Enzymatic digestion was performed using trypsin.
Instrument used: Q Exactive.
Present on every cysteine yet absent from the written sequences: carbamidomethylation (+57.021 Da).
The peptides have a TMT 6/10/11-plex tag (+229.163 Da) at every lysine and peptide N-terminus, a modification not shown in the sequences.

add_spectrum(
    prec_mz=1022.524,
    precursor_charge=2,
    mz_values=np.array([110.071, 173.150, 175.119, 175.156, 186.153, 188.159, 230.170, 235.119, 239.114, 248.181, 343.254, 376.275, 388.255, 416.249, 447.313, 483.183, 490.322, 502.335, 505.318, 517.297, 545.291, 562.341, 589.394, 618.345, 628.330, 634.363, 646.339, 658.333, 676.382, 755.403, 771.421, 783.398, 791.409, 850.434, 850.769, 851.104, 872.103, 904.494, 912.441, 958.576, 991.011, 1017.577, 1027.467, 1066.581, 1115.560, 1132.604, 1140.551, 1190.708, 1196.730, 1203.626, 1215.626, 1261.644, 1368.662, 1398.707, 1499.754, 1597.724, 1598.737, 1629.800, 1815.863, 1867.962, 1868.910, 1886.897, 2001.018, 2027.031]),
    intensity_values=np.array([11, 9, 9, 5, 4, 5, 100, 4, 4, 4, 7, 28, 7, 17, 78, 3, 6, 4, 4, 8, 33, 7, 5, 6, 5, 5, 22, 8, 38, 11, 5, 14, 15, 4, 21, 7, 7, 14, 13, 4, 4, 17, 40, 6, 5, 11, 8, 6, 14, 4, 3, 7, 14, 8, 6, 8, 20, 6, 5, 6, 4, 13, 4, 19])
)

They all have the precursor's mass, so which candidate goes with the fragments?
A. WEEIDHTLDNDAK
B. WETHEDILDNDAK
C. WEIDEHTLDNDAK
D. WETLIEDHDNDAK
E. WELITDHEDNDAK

B: WETHEDILDNDAK. In terms of matched b and y ions, the counts are 12 for A, 20 for B, 12 for C, 12 for D and 10 for E.

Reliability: 0.99
Fragment ions: imm. H (110.07); tag ion (230.17); internal-TH (239.11); y1 (376.28); a1 (388.26); b1 (416.25); y2 (447.31); internal-THED (483.18); a2 (517.30); b2 (545.29); y3 (562.34); a3 (618.35); b3-18 (628.33); b3 (646.34); y4 (676.38); a4 (755.40); b4 (783.40); y5 (791.41); y6 (904.49); b5 (912.44); y7 (1017.58); b6 (1027.47); y8 (1132.60); b7 (1140.55); y9 (1261.64); b9 (1368.66); y10 (1398.71); y11 (1499.75); b11 (1597.72)